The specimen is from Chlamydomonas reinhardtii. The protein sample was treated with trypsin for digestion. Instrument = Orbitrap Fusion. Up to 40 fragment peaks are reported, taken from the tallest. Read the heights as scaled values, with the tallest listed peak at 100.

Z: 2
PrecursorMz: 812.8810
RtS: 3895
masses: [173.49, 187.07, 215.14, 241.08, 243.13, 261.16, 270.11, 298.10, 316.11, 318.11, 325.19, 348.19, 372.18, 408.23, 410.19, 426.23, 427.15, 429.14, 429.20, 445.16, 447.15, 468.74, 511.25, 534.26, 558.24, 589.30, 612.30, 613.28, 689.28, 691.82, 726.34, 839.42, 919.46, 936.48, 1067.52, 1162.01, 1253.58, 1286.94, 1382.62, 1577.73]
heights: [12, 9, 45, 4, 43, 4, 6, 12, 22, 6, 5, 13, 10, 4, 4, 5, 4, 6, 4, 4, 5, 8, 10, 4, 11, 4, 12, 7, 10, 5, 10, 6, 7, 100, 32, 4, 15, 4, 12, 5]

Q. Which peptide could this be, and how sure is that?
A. LEEGEMPLNTYSNK [very strong, 99%]

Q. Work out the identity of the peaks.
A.
936.48: y8
215.14: a2
243.13: b2
1067.52: y9
316.11: int EEG
1253.58: y11
348.19: y3
298.10: int EEG-H2O
612.30: y5
1382.62: y12
558.24: b5
689.28: b6
372.18: b3
726.34: y6
511.25: y4
187.07: int EG
468.74: y8 2+
919.46: y8-NH3
318.11: int GEM
839.42: y7
325.19: int PLN
447.15: int EGEM
691.82: y12 2+
426.23: int PLNT
261.16: y2
445.16: int EEGE
589.30: int PLNTY
534.26: y9 2+
429.20: b4

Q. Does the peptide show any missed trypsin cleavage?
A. Missed sites: 0.

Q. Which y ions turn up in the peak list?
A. y2, y3, y4, y5, y6, y7, y8, y9, y11 and y12.

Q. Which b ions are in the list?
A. b2, b3, b4, b5 and b6.